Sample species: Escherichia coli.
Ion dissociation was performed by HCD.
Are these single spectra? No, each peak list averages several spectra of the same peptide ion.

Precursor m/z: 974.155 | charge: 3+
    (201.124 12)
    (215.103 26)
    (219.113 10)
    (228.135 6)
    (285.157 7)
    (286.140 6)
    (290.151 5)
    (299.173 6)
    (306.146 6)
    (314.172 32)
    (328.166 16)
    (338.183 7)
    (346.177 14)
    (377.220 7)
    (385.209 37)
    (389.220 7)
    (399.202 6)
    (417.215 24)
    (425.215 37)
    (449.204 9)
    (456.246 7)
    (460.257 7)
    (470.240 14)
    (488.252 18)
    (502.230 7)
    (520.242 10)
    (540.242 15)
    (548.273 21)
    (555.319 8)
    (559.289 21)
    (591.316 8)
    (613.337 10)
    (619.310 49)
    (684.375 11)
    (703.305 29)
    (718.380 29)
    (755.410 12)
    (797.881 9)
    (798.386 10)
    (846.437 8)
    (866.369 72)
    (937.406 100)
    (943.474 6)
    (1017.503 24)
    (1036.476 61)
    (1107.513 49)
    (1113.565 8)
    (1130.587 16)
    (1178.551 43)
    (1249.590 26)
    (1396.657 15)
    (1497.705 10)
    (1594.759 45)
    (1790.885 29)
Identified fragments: 338.183 y2+ +YR, 425.215 y3+ +S, 540.242 y4+ +D, 703.305 y5+ +Y, 866.369 y6+ +Y, 937.406 y7+ +A, 1036.476 y8+ +V, 1107.513 y9+ +A, 1178.551 y10+ +A, 1249.590 y11+ +A, 1396.657 y12+ +F, 1497.705 y13+ +T, 1594.759 y14+ +P, 797.881 y14++, 1790.885 y16+ +PV, 215.103 b2+ +DV, 314.172 b3+ +V, 385.209 b4+ +A, 548.273 b5+ +Y, 619.310 b6+ +A, 718.380 b7+ +V, 846.437 b8+ +Q, 1017.503 b10+ +NG, 1130.587 b11+ +I, 1113.565 b11-NH3+, 591.316 a6+, 219.113 internal-FA, 228.135 internal-VQ, 285.157 internal-NGI, 290.151 internal-FAA, 299.173 internal-AVQ, 306.146 internal-AYA, 328.166 internal-PTF-H2O, 346.177 internal-PTF, 399.202 internal-VQNG, 417.215 internal-PTFA, 488.252 internal-PTFAA, 559.289 internal-PTFAAA, 613.337 internal-PVPTFA, 798.386 y14++ isotope
Plausible peptides: {"DVVAYAVQNGIPVPTFAAAVAYYDSYR": "99%"}